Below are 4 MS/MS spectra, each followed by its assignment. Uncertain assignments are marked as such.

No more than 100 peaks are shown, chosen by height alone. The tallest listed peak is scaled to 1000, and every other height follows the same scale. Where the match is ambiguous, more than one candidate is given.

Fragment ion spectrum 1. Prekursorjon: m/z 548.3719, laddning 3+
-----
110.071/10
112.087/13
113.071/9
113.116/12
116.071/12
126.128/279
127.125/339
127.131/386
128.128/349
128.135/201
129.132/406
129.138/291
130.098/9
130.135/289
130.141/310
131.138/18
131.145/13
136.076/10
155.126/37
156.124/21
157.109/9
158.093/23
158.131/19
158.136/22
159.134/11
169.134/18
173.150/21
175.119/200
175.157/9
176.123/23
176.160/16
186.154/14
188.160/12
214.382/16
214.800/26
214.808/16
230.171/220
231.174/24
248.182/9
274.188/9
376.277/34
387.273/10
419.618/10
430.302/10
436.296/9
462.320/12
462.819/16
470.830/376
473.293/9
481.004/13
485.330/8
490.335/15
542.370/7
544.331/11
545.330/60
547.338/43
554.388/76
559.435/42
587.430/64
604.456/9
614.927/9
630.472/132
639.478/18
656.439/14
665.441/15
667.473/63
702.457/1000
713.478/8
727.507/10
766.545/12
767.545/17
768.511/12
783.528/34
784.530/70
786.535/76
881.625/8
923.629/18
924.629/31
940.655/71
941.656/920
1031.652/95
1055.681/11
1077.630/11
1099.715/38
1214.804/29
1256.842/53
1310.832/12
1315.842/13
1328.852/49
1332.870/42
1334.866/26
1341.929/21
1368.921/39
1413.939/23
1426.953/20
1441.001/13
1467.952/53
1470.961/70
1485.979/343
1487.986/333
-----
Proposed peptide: [TMT6plex]-K[TMT6plex]DPVK[TMT6plex]IVR at M+1 (98%)
Mods: a TMT 6/10/11-plex tag on the N-terminus, a TMT 6/10/11-plex tag on K1 and a TMT 6/10/11-plex tag on K5
Bond coverage: 5 of 7
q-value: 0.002
Stretches of unproven order: P3-K5
Assigned peaks: y1+ (175.119), y2+ (274.188), y3+ (387.273), y6+ (940.655), y6++ (470.830), y7+ (1055.681), b1+ (587.430), b2+ (702.457), b6+ (1368.921), y1-H2O+ (157.109), y1-NH3+ (158.093), y4-NH3+ (727.507), y6-NH3+ (923.629), y6-NH3++ (462.320), a1+ (559.435), internal-PVK[TMT6plex] (554.388), internal-PVK[TMT6plex]I (667.473), internal-PVK[TMT6plex]IV (766.545), immonium R-NH3 (112.087), whole tag (230.171), reporter ion (126.128), reporter ion (127.125), reporter ion (127.131), reporter ion (128.128), reporter ion (128.135), reporter ion (129.132), reporter ion (129.138), reporter ion (130.135), reporter ion (130.141), reporter ion (131.138), reporter ion (131.145), y1+ isotope (176.123), whole tag isotope (231.174), y6-NH3++ isotope (462.819), internal-PVK[TMT6plex]IV isotope (767.545), y6-NH3+ isotope (924.629), y6+ isotope (941.656)

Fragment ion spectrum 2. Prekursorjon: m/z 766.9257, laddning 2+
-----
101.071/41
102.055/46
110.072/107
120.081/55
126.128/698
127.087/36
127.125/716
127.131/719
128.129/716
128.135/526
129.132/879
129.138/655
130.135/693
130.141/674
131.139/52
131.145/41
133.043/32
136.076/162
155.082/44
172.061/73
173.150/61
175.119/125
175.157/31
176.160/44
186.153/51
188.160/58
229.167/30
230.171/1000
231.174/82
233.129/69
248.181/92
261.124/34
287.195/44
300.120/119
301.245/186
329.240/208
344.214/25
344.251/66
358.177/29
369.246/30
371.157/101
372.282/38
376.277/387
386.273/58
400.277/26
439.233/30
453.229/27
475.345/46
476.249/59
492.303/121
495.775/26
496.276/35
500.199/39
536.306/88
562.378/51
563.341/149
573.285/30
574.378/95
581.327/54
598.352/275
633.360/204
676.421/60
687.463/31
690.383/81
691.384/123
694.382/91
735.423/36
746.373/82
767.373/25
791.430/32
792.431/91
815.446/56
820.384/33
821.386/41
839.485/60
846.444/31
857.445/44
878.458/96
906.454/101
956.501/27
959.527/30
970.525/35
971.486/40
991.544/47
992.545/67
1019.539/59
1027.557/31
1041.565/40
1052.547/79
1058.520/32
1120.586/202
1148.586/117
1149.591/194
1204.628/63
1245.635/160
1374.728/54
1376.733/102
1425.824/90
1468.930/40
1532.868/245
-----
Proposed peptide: [TMT6plex]-VYAMYNSVK[TMT6plex] (90%)
Mods: a TMT 6/10/11-plex tag on the N-terminus and a TMT 6/10/11-plex tag on K9
Mass error: -6.9 ppm
Bond coverage: 8 of 8
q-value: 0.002
Source protein: Fibronectin type III domain-containing protein 3B (FNDC3B, Q53EP0)
Position in protein: 355-363
Organism: Homo sapiens
Stretches of unproven order: none
Assigned peaks: y1+ (376.277), y2+ (475.345), y3+ (562.378), y4+ (676.421), y5+ (839.485), y6+ (970.525), y7+ (1041.565), y8+ (1204.628), b1+ (329.240), b2+ (492.303), b3+ (563.341), b4+ (694.382), b5+ (857.445), b6+ (971.486), b7+ (1058.520), a1+ (301.245), parent+ (1532.868), immonium Y (136.076), whole tag (230.171), reporter ion (126.128), reporter ion (127.125), reporter ion (127.131), reporter ion (128.129), reporter ion (128.135), reporter ion (129.132), reporter ion (129.138), reporter ion (130.135), reporter ion (130.141), reporter ion (131.139), reporter ion (131.145), whole tag isotope (231.174)

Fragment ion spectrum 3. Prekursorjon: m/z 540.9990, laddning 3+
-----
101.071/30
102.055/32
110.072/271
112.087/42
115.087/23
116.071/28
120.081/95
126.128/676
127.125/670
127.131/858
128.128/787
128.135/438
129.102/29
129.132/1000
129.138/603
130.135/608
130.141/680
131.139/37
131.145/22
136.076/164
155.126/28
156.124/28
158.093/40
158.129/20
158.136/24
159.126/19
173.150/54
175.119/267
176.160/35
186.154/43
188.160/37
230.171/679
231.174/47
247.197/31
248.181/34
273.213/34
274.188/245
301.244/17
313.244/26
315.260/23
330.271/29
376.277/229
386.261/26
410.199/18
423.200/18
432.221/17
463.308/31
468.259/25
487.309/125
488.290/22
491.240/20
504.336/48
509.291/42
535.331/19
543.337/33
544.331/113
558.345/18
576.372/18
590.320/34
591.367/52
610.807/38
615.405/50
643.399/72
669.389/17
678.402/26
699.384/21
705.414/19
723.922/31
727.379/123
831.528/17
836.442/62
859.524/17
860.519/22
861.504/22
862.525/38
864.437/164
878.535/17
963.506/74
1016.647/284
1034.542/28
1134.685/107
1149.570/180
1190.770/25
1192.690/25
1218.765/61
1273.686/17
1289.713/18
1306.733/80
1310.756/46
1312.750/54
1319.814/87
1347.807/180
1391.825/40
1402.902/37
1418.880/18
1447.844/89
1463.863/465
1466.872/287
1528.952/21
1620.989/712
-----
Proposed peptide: K[TMT6plex]EGVFAK[TMT6plex]EVR (70%); alternatively [TMT6plex]-KEGVFAK[TMT6plex]EVR (25%)
Localization is not certain.
Source protein: Fatty acid synthase (FASN, P49327)
Position in protein: 667-676
Organism: Homo sapiens
Assigned peaks (first sequence): y1+ (175.119), y2+ (274.188), y5+ (831.528), y8+ (1134.685), b2+ (487.309), b3+ (544.331), b4+ (643.399), b6+ (861.504), b7+ (1218.765), b8+ (1347.807), y1-NH3+ (158.093), a1+ (330.271), a4+ (615.405), a7+ (1190.770), a8+ (1319.814), parent-NH3+++ (535.331), parent+ (1620.989), immonium E (102.055), immonium R-NH3 (112.087), immonium F (120.081), whole tag (230.171), reporter ion (126.128), reporter ion (127.125), reporter ion (127.131), reporter ion (128.128), reporter ion (128.135), reporter ion (129.132), reporter ion (129.138), reporter ion (130.135), reporter ion (130.141), reporter ion (131.139), reporter ion (131.145), whole tag isotope (231.174)

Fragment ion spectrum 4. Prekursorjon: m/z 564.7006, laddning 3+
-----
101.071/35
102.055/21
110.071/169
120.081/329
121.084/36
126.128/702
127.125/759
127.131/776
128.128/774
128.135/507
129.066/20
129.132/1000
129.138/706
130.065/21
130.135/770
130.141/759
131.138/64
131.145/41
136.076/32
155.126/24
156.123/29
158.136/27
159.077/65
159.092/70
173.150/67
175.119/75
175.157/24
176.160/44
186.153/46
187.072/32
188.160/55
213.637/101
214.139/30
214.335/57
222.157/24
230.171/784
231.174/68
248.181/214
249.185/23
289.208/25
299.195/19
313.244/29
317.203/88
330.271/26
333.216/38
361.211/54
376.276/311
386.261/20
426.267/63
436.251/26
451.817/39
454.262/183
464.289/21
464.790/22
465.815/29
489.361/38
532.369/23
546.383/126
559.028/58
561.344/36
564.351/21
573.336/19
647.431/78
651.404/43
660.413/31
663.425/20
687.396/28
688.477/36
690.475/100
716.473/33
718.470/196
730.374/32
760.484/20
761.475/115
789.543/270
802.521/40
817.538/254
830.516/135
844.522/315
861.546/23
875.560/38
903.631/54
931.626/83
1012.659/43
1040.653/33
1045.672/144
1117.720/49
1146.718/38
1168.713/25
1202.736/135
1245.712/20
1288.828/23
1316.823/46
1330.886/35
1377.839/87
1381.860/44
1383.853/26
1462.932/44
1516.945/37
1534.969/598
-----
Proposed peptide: [TMT6plex]-MK[TMT6plex]VINTGIK[TMT6plex] at M+1 (99%)
Mods: a TMT 6/10/11-plex tag on the N-terminus, a TMT 6/10/11-plex tag on K2 and a TMT 6/10/11-plex tag on K9
Bond coverage: 8 of 8
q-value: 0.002
Source protein: RNA cytosine C(5)-methyltransferase NSUN2 (NSUN2, Q08J23)
Position in protein: 578-586
Organism: Homo sapiens
Stretches of unproven order: none
Assigned peaks: y1+ (376.276), y2+ (489.361), y3+ (546.383), y4+ (647.431), y5+ (761.475), y8+ (1330.886), b1+ (361.211), b2+ (718.470), b3+ (817.538), b4++ (465.815), b7+ (1202.736), a1+ (333.216), a2+ (690.475), a3+ (789.543), whole tag (230.171), reporter ion (126.128), reporter ion (127.125), reporter ion (127.131), reporter ion (128.128), reporter ion (128.135), reporter ion (129.132), reporter ion (129.138), reporter ion (130.135), reporter ion (130.141), reporter ion (131.138), reporter ion (131.145), whole tag isotope (231.174)

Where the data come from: The sample was sourced from Homo sapiens. Proteolysis was carried out with trypsin. Measured on Q Exactive HF-X. Processing: isotope clusters collapsed and converted to charge 1; other peaks left as measured.